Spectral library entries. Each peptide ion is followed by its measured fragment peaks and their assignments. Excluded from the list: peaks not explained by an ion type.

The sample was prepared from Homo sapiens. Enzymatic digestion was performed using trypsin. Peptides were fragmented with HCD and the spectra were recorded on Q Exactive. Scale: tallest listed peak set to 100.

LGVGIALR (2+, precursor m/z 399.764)
- 112.087  2 "immonium R-NH3"
- 129.102  13 "int. GV-CO"
- 143.118  23 "a2"
- 157.097  7 "int. GV"
- 157.133  4 "int. IA-CO"
- 158.092  6 "y1-NH3"
- 171.113  36 "b2"
- 175.119  26 "y1"
- 185.129  4 "int. IA"
- 214.119  5 "int. GVG"
- 242.150  6 "int. GIA"
- 242.186  2 "a3"
- 270.180  4 "b3"
- 271.176  7 "y2-NH3"
- 288.204  6 "y2"
- 299.208  5 "a4"
- 314.710  2 "y6 2+"
- 327.202  6 "b4"
- 341.217  2 "int. VGIA"
- 342.214  6 "y3-NH3"
- 359.240  23 "y3"
- 472.323  13 "y4"
- 512.321  3 "y5-NH3"
- 529.346  100 "y5"
- 628.414  24 "y6"
- 668.412  2 "y7-NH3"
- 685.435  74 "y7"
Probability: 99%

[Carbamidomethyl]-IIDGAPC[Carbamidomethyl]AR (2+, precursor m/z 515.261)
- 143.118  100 "a1"
- 175.119  5 "y1"
- 256.202  33 "a2"
- 258.090  2 "int. PC[Carbamidomethyl]"
- 284.197  3 "b2"
- 329.127  1 "int. APC[Carbamidomethyl]"
- 399.225  2 "b3"
- 456.248  1 "b4"
- 486.213  5 "y4-NH3"
- 503.240  9 "y4"
- 574.276  2 "y5"
- 631.298  24 "y6"
- 729.298  1 "y7-NH3"
- 746.325  43 "y7"
- 859.409  13 "y8"
Probability: 85%

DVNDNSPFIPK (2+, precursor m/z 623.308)
- 120.081  37 "immonium F"
- 129.102  48 "y1-H2O"
- 130.086  18 "y1-NH3"
- 147.113  30 "y1"
- 185.092  7 "int. SP"
- 187.108  94 "a2"
- 202.083  5 "int. NS"
- 215.103  20 "b2"
- 217.134  4 "int. PF-CO"
- 226.155  14 "y2-H2O"
- 230.077  8 "int. ND"
- 244.166  100 "y2"
- 245.128  10 "int. PF"
- 301.188  9 "y5 2+"
- 332.158  4 "int. SPF"
- 431.152  5 "int. NDNS"
- 601.371  10 "y5"
- 688.403  4 "y6"
- 917.467  7 "y8"
- 1031.521  11 "y9"
Probability: 99%

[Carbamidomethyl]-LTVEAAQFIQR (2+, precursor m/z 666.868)
- 101.071  5 "immonium Q"
- 102.055  6 "immonium E"
- 120.081  19 "immonium F"
- 143.118  100 "a1"
- 173.128  8 "int. TV-CO"
- 175.119  13 "y1"
- 201.088  2 "int. EA"
- 201.124  7 "int. TV"
- 229.118  5 "int. VE"
- 244.165  9 "a2"
- 254.150  40 "b2-H2O"
- 272.160  17 "b2"
- 300.154  2 "int. VEA"
- 303.178  5 "y2"
- 353.218  14 "b3-H2O"
- 416.262  4 "y3"
- 500.273  3 "b4"
- 563.329  4 "y4"
- 691.394  7 "y5"
- 762.425  11 "y6"
- 833.466  15 "y7"
- 962.504  23 "y8"
- 1061.572  27 "y9"
- 1162.619  15 "y10"
Probability: 85%